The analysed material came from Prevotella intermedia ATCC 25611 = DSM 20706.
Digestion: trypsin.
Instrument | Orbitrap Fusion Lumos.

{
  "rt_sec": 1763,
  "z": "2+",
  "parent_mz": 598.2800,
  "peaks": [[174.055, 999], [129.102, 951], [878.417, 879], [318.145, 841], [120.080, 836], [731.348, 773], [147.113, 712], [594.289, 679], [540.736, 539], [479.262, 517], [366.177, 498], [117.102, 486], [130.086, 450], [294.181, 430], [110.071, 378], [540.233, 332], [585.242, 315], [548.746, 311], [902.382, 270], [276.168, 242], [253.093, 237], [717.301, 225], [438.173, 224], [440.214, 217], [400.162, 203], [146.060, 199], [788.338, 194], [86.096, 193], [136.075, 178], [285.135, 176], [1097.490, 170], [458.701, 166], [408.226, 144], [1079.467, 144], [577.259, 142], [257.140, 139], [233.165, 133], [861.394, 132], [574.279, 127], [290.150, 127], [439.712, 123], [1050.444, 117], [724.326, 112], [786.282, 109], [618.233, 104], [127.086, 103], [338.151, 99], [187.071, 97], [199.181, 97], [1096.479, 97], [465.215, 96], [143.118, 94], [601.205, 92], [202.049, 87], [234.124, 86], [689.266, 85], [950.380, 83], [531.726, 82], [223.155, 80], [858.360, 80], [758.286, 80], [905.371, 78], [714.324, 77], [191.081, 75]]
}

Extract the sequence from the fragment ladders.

The precursor is at m/z 598.2800, its charge is 2+, and its neutral mass is 1194.545 Da.

For the y series, read from the C-terminus and start from water plus a proton (19.018):
y1 147.113: +128.095 = K
y2 294.181: +147.068 = F
y3 408.226: +114.045 = N
y4 479.262: +71.036 = A
y5 594.289: +115.027 = D
y6 731.348: +137.059 = H
y7 878.417: +147.069 = F
y? 1096.479: +218.062 = perhaps A + M(+15.99), or M + S (order unknown)
Intact peptide (MH+) less the final y ion: 99.07 = V

b ions in order from the N-terminus, measured from a proton (1.007):
b2 318.145: +317.138 = perhaps M + W (order unknown)
b3 465.215: +147.070 = F
b5 717.301: +252.086 = perhaps D + H (order unknown)
b6 788.338: +71.037 = A
b7 902.382: +114.044 = N
From the last b ion to the whole peptide (MH+ - H2O): 275.16 = perhaps F + K (order unknown)

Together the steps give V[218.062]FHDANFK, with each open stretch written as its mass.

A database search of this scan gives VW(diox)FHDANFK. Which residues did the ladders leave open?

- W(diox): calculated 218.069, observed 218.062
Calculated mass 1194.546 Da; observed 1194.545 Da.

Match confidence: fairly high
What each peak is: 110.07 (immonium H) | 120.08 (immonium F) | 129.10 (y1-H2O) | 130.09 (y1-NH3) | 147.11 (y1) | 187.07 (int DA) | 253.09 (int HD) | 257.14 (int FH-CO) | 285.14 (int FH) | 290.15 (a2) | 294.18 (y2) | 318.15 (b2) | 366.18 (y6++) | 400.16 (int FHD) | 408.23 (y3) | 438.17 (int HDAN) | 439.71 (y7++) | 465.22 (b3) | 479.26 (y4) | 540.23 (y8-NH3++) | 548.75 (y8++) | 577.26 (y5-NH3) | 594.29 (y5) | 618.23 (int W(diox)FHD) | 714.32 (y6-NH3) | 717.30 (b5) | 731.35 (y6) | 788.34 (b6) | 861.39 (y7-NH3) | 878.42 (y7) | 902.38 (b7) | 1079.47 (y8-NH3) | 1096.48 (y8)